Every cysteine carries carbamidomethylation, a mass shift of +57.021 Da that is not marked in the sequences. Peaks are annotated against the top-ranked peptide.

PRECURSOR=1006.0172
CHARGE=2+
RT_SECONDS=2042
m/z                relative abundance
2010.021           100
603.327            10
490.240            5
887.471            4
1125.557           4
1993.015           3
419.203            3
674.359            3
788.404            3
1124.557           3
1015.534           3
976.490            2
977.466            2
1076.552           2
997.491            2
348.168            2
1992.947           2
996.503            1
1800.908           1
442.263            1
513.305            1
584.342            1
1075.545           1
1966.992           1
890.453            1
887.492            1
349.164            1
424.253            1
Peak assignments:
| m/z | ion |
|---|---|
| 348.17 | b3 |
| 419.20 | b4 |
| 424.25 | y4-H2O |
| 442.26 | y4 |
| 490.24 | b5 |
| 513.31 | y5 |
| 584.34 | y6 |
| 603.33 | b6 |
| 674.36 | b7 |
| 788.40 | b8 |
| 887.47 | b9 |
| 996.50 | y10 |
| 997.49 | prec-NH3++ |
| 1015.53 | b11 |
| 1124.56 | y12 |
| 1125.56 | y12 M+1 |
| 1800.91 | y19 |
Proposed peptides:
- [Gln->pyro-Glu]-QVHAALANVGAPDAEAAPTPK 0.99
Calculated monoisotopic mass: 2010.0171 Da
Precursor mass error: +1.4 ppm
Intensity explained: 30%
From protein: ROS/MUCR transcriptional regulator MucR2 (mucR2, A0A0H3C684)
Species: Caulobacter vibrioides
Measured neutral mass: 2010.020 Da
Order not shown by the fragments: Q1-V2, G10-A11, P12-E15, P18-K21

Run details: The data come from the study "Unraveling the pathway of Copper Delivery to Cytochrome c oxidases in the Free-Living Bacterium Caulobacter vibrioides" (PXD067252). Derived from Caulobacter vibrioides NA1000. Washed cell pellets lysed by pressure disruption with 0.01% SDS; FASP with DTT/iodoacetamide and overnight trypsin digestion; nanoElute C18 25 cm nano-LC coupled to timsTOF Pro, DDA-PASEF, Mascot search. Sample conditions: strain: NA1000; material: whole cells. The proteins underwent trypsin digestion. The measurements were made on timsTOF Pro.